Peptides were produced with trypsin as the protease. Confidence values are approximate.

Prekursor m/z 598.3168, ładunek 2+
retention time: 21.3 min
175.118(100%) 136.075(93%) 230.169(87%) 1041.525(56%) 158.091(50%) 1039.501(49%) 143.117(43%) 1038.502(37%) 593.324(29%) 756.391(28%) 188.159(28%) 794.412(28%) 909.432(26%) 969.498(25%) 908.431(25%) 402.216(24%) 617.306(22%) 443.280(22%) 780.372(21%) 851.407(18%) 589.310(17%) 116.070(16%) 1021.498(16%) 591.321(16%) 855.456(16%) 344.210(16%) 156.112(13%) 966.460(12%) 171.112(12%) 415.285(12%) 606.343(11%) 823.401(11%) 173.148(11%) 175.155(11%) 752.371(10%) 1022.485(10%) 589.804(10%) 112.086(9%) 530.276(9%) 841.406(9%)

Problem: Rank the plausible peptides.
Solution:
  (+229.16)-GDQSYAGLR 0.99

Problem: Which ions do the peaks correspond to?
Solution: immonium R-NH3 = 112.086, immonium Y = 136.075, int(GL-CO) = 143.117, y1-NH3 = 158.091, int(GL) = 171.112, y1 = 175.118, intact tag = 230.169, b2 = 402.216, b3 = 530.276, prec-H2O++ = 589.310, prec-NH3++ = 589.804, b4 = 617.306, a5 = 752.371, b5 = 780.372, y7 = 794.412, b6 = 851.407, b7 = 908.431, y8 = 909.432, b8 = 1021.498

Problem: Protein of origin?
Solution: ABC transporter (HaLaN_24770, A0A6A0A2V3, Haematococcus lacustris), residues 507 to 515.